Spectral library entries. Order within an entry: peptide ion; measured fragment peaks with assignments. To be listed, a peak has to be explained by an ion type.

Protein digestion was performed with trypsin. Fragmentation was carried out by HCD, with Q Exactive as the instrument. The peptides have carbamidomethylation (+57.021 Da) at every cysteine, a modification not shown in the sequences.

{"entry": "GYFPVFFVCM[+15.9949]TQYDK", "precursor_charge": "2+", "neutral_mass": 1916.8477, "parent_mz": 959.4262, "data": [[136.076,0.549,"Y immonium"],[147.113,0.271,"y1"],[193.097,0.972,"a2"],[221.092,0.761,"b2"],[262.139,0.316,"y2"],[344.196,1.000,"int FPV"],[368.160,0.341,"b3"],[425.202,0.325,"y3"],[465.213,0.201,"b4"],[491.264,0.445,"int FPVF"],[654.309,0.320,"y5"],[737.344,0.196,"y6-64"],[801.342,0.202,"y6"],[897.374,0.571,"y7-64"],[961.374,0.668,"y7"],[996.444,0.475,"y8-64"],[1060.442,0.557,"y8"],[1143.512,0.572,"y9-64"],[1207.511,0.719,"y9"],[1290.581,0.774,"y10-64"],[1354.579,0.798,"y10"],[1389.651,0.184,"y11-64"],[1453.649,0.190,"y11"],[1486.702,0.571,"y12-64"],[1550.699,0.357,"y12"]]}
ID confidence: probable

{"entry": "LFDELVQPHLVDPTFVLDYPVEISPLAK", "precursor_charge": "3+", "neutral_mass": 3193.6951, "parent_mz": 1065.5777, "data": [[233.165,0.178,"a2"],[235.119,0.123,"int PH"],[245.076,0.092,"int DE"],[261.159,0.081,"b2"],[326.171,0.196,"int PVE"],[358.161,0.162,"int DEL"],[376.186,0.129,"b3"],[392.145,0.094,"int FDE"],[428.287,0.573,"y4"],[439.255,0.088,"int PVEI"],[457.229,0.073,"int DELV"],[477.287,0.145,"y9(2+)"],[505.229,0.205,"b4"],[515.319,0.387,"y5"],[526.287,0.078,"int PVEIS"],[558.820,0.073,"y10(2+)"],[562.298,0.219,"int PHLVD"],[618.314,0.109,"b5"],[628.402,0.141,"y6"],[673.353,0.075,"int PTFVLD"],[717.386,0.109,"b6"],[757.445,0.194,"y7"],[845.438,0.068,"b7"],[856.514,0.109,"y8"],[953.566,1.000,"y9"],[1116.632,0.311,"y10"],[1231.657,0.408,"y11"],[1291.704,0.132,"b11"],[1344.741,0.296,"y12"],[1406.731,0.218,"b12"],[1443.802,0.069,"y13"],[1444.811,0.072,"y13 isotope"],[1586.821,0.082,"b14-18"]]}
ID confidence: secure